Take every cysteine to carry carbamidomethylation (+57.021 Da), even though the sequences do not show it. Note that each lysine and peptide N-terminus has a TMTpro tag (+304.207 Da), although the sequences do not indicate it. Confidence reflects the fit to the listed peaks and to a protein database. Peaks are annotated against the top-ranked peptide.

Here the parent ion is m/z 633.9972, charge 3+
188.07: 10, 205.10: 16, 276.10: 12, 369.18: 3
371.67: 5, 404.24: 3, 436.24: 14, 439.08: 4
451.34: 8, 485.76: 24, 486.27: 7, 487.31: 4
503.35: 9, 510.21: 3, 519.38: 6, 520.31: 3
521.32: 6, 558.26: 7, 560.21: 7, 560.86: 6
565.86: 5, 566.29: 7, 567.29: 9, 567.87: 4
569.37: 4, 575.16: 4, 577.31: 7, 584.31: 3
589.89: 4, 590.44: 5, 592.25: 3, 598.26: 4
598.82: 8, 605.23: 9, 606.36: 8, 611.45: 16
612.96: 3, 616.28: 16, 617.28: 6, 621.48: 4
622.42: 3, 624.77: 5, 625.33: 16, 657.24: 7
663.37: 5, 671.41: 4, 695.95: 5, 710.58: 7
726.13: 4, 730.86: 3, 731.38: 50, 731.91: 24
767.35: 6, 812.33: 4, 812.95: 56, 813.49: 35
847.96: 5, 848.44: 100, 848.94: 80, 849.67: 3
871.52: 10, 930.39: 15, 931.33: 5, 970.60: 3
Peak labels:
* 205.10 = y1
* 276.10 = y2
* 510.21 = y4
* 767.35 = y6
* 930.39 = y7
* 404.24 = b1
* 503.35 = b2
* 671.41 = b4
* 871.52 = b6
* 436.24 = b6²⁺
* 970.60 = b7
* 485.76 = b7²⁺
* 567.29 = b8²⁺
* 695.95 = b10²⁺
* 731.38 = b11²⁺
* 812.95 = b12²⁺
* 848.44 = b13²⁺
* 188.07 = y1-NH3
* 931.33 = y7+i
First choice: VVPAAEVYEQAYAW
ID confidence: 90%
Precursor error: -2.2 ppm
Intensity explained: 48%
Bond coverage: 10 of 13
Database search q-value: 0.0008
Species: Streptomyces formicae
Neutral mass: 1898.970 Da
Cleavage: one end was not made by the enzyme

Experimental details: Sample origin: Streptomyces formicae. The sample: material: whole-cell biomass; medium: SFM agar; time: 5 days growth. The proteins were cleaved with trypsin. The fragmentation method was CID, and the measurements were made on Orbitrap Eclipse. Fragment masses are of low resolution, good to about 0.5 m/z.